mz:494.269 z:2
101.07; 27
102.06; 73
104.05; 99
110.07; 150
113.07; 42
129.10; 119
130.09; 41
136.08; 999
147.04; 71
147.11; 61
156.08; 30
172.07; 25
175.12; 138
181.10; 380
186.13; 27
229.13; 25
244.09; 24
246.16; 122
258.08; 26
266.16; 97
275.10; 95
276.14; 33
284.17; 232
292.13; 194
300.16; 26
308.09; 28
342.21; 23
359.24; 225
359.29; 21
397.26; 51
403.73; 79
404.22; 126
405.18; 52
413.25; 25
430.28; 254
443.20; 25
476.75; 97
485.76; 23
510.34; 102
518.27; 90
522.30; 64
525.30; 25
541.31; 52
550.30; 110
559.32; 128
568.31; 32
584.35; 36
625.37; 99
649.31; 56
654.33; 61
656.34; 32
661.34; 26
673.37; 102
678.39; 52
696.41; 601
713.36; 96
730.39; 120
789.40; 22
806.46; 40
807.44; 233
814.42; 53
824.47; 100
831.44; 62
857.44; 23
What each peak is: 147.11 is y1 +K | 284.17 is y2 +H | 397.26 is y3 +L | 510.34 is y4 +L | 625.37 is y5 +D | 696.41 is y6 +A | 824.47 is y7 +Q | 292.13 is b2 +YQ | 129.10 is y1-18 | 130.09 is y1-17 | 266.16 is y2-18 | 678.39 is y6-18 | 806.46 is y7-18 | 807.44 is y7-17 | 403.73 is y7-18^2 | 404.22 is y7-17^2 | 275.10 is b2-17 | 485.76 is p-17^2 | 300.16 is int. ADL | 101.07 is Q immonium | 110.07 is H immonium | 136.08 is Y immonium
Peptide candidates: {"YQADLLHK": "almost certain"}
Molecular formula: C45H70N12O13 | Calculated monoisotopic mass: 986.5185 Da | Intensity explained: 54% | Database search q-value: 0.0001 | Observed mass: 986.523 Da
Looks chimeric with: M[Oxidation]KELMTGNEAIAR (3+, m/z 493.92): 175.12 is y1 | 246.16 is y2 | 276.14 is b2 | 359.24 is y3 | 405.18 is b3 | 430.28 is y4 | 518.27 is b4 | 559.32 is y5 | 649.31 is b5 | 673.37 is y6 | 730.39 is y7 | 831.44 is y8

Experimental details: Derived from Desulfofundulus sp. TPOSR. Sample conditions: strain: TPOSR (DSM 110707); genome: GCF_011393055.1; material: cells; treatment: lactate (20 mM) as electron donor; time: mid-exponential phase. Proteolysis: trypsin. Instrument used: Orbitrap Exploris 480. Fragmentation used: HCD.